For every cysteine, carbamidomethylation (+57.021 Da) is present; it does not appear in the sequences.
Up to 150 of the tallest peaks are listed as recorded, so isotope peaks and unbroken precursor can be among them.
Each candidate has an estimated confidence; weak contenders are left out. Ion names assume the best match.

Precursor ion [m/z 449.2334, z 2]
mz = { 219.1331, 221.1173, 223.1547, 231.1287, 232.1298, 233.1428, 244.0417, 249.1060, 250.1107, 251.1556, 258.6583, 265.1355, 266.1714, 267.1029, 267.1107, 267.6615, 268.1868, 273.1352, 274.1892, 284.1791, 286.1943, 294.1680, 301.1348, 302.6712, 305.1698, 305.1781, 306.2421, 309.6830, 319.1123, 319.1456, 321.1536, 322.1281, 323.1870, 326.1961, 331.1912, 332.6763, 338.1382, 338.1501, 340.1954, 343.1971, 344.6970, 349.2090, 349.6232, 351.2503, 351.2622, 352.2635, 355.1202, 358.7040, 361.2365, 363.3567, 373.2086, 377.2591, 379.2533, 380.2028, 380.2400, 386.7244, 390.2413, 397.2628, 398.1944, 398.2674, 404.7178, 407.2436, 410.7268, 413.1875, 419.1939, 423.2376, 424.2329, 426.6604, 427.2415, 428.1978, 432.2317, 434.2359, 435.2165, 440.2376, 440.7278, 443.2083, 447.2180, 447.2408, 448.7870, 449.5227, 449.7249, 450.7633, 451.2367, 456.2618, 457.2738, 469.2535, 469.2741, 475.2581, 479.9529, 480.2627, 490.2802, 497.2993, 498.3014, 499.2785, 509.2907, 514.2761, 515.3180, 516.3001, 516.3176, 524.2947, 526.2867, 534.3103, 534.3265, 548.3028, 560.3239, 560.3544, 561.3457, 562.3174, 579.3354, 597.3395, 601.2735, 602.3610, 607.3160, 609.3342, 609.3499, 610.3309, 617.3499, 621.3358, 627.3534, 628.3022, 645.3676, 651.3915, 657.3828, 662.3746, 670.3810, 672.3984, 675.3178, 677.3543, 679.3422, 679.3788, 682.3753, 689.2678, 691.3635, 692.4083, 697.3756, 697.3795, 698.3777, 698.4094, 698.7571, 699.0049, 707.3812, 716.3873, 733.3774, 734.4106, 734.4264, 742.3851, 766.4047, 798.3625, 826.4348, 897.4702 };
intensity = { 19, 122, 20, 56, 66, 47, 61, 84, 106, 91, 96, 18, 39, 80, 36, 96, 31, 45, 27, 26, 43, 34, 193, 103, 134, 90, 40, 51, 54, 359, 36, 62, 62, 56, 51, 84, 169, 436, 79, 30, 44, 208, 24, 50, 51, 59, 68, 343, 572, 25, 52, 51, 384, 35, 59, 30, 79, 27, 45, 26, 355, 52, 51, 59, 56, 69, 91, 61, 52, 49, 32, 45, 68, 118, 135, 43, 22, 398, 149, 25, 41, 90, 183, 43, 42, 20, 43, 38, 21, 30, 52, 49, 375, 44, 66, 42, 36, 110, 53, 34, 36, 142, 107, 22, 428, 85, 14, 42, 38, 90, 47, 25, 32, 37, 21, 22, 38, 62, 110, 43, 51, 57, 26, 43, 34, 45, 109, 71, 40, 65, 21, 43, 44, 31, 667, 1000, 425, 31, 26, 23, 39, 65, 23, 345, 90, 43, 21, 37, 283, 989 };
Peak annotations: 319.15 y2 | 447.24 y3 | 560.32 y4 | 697.38 y5 | 826.43 y6 | 338.15 b3 | 451.24 b4 | 579.34 b5 | 716.39 b6 | 358.70 b6²⁺ | 301.13 y2-H2O | 404.72 y6-H2O²⁺ | 423.24 a4 | 440.24 parent-H2O²⁺ | 440.73 parent-NH3²⁺ | 897.47 parent | 379.25 int HIK | 698.38 y5 iso1
Best hit: AEHIKHY
Probability: 0.99
Other candidates: none close
Modified residues: none
Cleavages seen: 6 of 6
Termini: one end was not made by the enzyme
Order taken from the database: none

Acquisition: Organism of origin: Arabidopsis thaliana. The study seeks proteins that interact with the kinase BSK1 in Arabidopsis. Sample conditions: material: seedlings; time: 10 days; extract: anti-GFP immunoprecipitation. Protease used: trypsin. Acquisition: CID on timsTOF Pro.